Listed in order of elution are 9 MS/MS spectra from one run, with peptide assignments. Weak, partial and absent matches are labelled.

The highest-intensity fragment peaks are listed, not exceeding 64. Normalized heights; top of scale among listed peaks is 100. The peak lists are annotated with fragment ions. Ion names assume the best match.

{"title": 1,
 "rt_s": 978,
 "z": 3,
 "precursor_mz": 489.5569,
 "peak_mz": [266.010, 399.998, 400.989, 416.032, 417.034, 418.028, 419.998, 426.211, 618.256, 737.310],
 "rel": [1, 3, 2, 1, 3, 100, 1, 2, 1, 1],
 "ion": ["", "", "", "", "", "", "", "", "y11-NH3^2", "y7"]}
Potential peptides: {"LTQYSHGAGC(+71.04)GC(+71.04)K": "low, 60%"}

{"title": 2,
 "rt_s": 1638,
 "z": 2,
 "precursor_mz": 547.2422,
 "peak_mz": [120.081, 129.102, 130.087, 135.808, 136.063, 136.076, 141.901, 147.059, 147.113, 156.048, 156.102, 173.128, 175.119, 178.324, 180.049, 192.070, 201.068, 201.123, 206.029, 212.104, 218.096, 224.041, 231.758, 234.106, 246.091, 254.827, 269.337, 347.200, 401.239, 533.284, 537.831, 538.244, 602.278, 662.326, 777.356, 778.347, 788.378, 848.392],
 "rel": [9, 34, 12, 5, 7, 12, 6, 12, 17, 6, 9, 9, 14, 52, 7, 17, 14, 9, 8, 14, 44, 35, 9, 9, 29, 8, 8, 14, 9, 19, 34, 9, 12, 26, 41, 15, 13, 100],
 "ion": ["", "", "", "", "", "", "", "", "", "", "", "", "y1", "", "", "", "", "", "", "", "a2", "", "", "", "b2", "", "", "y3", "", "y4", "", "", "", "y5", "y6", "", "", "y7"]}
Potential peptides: {"AC(+71.04)ADEWTAR": "very high, 99%"}

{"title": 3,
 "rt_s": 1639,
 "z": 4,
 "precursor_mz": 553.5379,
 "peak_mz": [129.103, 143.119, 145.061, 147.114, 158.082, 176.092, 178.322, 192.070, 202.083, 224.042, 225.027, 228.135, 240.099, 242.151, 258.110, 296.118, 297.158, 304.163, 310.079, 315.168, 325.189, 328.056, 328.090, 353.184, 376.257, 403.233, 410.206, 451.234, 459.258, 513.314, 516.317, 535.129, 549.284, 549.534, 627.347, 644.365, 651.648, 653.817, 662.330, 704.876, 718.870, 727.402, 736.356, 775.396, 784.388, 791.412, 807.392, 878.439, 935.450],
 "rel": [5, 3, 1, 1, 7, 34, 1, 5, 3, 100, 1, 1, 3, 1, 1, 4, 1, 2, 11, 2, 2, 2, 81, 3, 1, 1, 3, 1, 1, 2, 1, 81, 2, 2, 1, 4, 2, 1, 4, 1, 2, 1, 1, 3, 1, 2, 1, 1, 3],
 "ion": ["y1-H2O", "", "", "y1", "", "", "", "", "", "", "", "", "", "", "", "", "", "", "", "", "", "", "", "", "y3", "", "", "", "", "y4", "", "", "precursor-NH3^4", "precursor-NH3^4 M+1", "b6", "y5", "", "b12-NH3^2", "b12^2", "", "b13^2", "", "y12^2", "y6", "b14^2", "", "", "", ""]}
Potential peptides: {"KLQEAGIHTC(+71.04)NGLMMHTKK": "high, 90%"}

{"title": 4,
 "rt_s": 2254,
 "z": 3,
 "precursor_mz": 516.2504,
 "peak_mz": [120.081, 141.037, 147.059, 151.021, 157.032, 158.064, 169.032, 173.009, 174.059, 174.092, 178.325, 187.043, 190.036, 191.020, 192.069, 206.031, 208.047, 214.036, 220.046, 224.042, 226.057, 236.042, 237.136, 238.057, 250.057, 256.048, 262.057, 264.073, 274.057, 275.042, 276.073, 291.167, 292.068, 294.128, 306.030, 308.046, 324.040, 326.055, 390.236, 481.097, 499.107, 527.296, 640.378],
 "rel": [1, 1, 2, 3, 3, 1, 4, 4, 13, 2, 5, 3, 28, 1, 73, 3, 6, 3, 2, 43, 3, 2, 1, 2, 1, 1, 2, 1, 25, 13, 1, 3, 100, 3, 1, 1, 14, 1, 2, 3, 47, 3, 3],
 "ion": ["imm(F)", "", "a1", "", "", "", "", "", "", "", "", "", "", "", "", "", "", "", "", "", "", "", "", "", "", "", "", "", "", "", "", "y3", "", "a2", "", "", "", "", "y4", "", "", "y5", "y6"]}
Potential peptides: {"C(+71.04)FENDNIIHVSGK": "high, 90%"}

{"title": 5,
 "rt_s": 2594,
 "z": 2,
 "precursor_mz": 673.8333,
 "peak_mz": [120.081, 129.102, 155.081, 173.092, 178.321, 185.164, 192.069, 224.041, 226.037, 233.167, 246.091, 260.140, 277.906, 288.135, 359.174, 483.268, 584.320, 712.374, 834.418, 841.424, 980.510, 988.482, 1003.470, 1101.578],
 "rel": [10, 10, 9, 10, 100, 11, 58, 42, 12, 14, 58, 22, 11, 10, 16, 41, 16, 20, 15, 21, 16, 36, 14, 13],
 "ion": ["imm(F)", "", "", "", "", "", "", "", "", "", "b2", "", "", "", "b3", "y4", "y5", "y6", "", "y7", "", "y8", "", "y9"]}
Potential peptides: {"MNIFEQTPPNR": "very high, 99%"}

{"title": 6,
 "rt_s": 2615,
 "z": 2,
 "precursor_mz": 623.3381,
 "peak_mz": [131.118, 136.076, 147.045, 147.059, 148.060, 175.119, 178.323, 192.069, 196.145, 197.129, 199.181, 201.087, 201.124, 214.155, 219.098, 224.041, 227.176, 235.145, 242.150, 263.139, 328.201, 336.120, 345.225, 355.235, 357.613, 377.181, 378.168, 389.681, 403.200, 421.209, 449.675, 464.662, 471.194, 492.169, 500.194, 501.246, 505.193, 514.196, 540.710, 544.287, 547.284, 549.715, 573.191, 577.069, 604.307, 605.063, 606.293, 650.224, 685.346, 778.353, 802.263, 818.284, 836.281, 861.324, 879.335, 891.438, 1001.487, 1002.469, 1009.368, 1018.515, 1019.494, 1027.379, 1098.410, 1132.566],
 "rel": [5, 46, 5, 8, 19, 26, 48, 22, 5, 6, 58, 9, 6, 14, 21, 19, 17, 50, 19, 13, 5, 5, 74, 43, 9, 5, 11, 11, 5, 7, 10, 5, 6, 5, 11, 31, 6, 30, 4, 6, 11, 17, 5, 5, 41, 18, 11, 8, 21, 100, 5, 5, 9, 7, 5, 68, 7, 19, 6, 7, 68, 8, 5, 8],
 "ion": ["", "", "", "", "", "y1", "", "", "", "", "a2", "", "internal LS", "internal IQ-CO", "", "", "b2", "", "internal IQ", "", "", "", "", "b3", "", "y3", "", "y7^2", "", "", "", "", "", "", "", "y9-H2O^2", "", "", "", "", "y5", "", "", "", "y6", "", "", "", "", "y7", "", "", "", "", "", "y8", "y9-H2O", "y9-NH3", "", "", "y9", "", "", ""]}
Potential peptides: {"IIQIC(+71.04)GGLSDR": "very high, 99%"}

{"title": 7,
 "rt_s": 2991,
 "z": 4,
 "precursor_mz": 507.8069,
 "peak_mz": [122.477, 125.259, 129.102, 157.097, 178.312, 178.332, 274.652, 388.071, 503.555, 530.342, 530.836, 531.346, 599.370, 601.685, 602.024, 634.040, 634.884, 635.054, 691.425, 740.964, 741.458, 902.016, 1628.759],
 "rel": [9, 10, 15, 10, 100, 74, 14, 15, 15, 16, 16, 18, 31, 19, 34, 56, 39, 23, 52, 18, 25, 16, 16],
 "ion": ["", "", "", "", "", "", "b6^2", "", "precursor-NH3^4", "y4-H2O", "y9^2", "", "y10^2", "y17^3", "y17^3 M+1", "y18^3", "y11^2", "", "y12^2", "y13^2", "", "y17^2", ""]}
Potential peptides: {"KPAGGHVLAHAATIRLLFR": "high, 90%"}

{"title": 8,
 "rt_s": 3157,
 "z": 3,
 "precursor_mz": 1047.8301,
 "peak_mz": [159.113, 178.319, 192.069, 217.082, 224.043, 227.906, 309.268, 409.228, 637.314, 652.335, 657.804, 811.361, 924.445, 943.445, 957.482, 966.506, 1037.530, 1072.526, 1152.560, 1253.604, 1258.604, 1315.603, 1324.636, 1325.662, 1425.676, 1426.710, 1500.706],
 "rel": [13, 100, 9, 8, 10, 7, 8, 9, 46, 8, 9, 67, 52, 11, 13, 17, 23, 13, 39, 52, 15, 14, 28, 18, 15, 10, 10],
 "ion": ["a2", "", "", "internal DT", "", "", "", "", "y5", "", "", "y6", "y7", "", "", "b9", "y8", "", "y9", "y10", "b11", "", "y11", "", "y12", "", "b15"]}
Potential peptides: {"SVDPSRPVQYEGGGADTTATDIIC(+71.04)PMYAR": "high, 90%"}

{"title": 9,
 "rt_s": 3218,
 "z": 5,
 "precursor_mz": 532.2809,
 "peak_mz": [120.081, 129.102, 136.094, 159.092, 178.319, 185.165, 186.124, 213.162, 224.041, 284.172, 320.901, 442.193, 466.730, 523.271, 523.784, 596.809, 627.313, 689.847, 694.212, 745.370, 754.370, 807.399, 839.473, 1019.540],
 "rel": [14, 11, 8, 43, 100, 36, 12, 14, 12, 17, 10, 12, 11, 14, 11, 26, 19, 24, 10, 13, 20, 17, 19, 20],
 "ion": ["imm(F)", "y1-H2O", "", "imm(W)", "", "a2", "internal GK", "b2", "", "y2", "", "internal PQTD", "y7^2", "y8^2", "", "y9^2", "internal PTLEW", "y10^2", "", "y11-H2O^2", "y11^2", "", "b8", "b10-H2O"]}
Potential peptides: {"VLGKPQTDPTLEWFLSHC(+71.04)HIHK": "high, 90%"}

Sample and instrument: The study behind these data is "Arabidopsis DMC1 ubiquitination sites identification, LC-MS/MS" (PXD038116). Proteins were cut into peptides with trypsin. Analysis was carried out on Orbitrap Fusion Lumos.